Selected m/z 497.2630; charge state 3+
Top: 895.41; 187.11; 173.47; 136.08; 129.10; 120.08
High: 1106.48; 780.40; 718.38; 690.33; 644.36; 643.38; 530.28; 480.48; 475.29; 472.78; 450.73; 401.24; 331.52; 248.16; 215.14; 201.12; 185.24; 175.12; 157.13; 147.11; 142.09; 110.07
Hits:
#1 K[Carboxymethyl]LTELENELNTK - 75%
Precursor neutral mass: 1488.767 Da
Peak annotations: [(147.11, "y(1)"), (248.16, "y(2)"), (475.29, "y(4)"), (401.24, "b(3)"), (201.12, "b(3)^2+"), (530.28, "b(4)"), (129.10, "y(1)-H2O"), (142.09, "b(2)-NH3^2+")]

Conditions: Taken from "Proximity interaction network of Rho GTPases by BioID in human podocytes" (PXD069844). Biological source: Homo sapiens. Sample details: material: immortalized podocytes, streptavidin pulldown; treatment: BioID bait Rac1; genotype: nucleotide-free mutant. enzyme=trypsin. Instrument for these spectra: Orbitrap Fusion.